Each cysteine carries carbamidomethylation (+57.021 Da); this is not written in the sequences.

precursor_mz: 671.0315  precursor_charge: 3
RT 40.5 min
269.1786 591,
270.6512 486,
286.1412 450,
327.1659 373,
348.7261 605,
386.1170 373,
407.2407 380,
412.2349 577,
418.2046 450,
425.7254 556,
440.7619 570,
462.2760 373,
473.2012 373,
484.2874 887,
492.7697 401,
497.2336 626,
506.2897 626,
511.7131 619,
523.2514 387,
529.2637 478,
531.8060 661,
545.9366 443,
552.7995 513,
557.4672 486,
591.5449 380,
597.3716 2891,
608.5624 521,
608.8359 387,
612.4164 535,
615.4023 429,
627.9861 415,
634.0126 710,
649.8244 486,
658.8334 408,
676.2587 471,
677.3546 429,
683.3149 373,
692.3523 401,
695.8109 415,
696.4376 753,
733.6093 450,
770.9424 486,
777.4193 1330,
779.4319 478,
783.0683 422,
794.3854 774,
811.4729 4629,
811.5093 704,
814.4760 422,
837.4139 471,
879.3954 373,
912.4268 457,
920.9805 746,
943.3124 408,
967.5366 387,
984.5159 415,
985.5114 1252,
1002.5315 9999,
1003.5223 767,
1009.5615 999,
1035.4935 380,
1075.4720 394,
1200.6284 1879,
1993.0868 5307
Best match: RVLDIVDPTPQTVDALMK
Match probability: 90%
Modified residues: none | Molecular formula: C88H151N23O28S | Bonds covered: 7 of 17 | Protein: Small ribosomal subunit protein uS10 (rpsJ, B8H4D3) | Protein positions: 72-89 | Neutral mass: 2010.073 Da | Order not shown by the fragments: R1-D4, P8-T9, P10-Q11, T12-D14, A15-K18
What each peak is: internal VDA at 286.1412 | internal TPQ at 327.1659 | b6²⁺ at 348.7261 | y4 at 462.2760 | b4 at 484.2874 | y9-H2O²⁺ at 492.7697 | b5 at 597.3716 | b11-H2O²⁺ at 608.8359 | y12-NH3²⁺ at 649.8244 | b6 at 696.4376 | y7 at 777.4193 | b7 at 811.4729 | y9-H2O at 984.5159 | y9-NH3 at 985.5114 | y9 at 1002.5315 | b9 at 1009.5615 | y11 at 1200.6284

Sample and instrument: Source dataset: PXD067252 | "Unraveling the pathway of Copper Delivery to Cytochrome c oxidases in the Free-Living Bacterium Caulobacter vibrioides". organism=Caulobacter vibrioides NA1000. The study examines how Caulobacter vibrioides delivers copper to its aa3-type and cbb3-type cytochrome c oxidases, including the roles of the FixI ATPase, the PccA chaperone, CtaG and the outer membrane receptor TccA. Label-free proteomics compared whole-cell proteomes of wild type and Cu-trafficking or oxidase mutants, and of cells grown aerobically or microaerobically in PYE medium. Conditions of this sample: strain: NA1000; material: whole cells. Peptides were generated by digestion with trypsin. Spectra were acquired on timsTOF Pro.